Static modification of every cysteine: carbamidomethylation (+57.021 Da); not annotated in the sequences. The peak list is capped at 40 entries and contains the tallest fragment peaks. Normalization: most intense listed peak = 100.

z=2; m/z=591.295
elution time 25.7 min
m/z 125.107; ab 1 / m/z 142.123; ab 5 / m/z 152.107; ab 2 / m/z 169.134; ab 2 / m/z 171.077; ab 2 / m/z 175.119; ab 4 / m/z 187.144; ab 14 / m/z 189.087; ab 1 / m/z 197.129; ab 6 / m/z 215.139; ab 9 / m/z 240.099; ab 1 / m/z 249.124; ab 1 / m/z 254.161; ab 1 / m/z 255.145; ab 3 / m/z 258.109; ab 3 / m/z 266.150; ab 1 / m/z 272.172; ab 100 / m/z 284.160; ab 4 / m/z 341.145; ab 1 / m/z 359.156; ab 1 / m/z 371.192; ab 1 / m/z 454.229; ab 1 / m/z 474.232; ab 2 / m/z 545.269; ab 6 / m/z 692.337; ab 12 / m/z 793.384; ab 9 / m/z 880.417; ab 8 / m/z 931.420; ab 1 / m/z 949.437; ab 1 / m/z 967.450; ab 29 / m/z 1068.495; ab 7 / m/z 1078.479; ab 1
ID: LTSSTFASDPR
Assignment confidence: 99%
Competing matches: n/a
Formula: C50H80N14O19 | Share of listed intensity explained: 91% | Backbone bonds with an ion: 9 of 10 | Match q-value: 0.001 | Protein: Major royal jelly protein 8 (Mrjp8, A0A8U1C100) | Position in protein: 224-234 | Neutral mass: 1180.575 Da | Residues whose order the peaks leave open: S8-D9
Ion assignments: 272.172: y2+ | 967.450: y9+ | 187.144: a2+ | 692.337: y6+ | 215.139: b2+ | 793.384: y7+ | 880.417: y8+ | 1068.495: y10+ | 545.269: y5+ | 197.129: b2-H2O+ | 175.119: y1+ | 284.160: b3-H2O+ | 255.145: y2-NH3+ | 474.232: y4+ | 171.077: internal-TS-H2O | 249.124: internal-TF | 371.192: b4-H2O+ | 189.087: internal-TS | 254.161: y2-H2O+ | 949.437: y9-H2O+

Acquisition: Sample origin: Apis mellifera. Sample details: material: crude venom. Protease for the digest: trypsin. MS instrument: Q Exactive HF-X.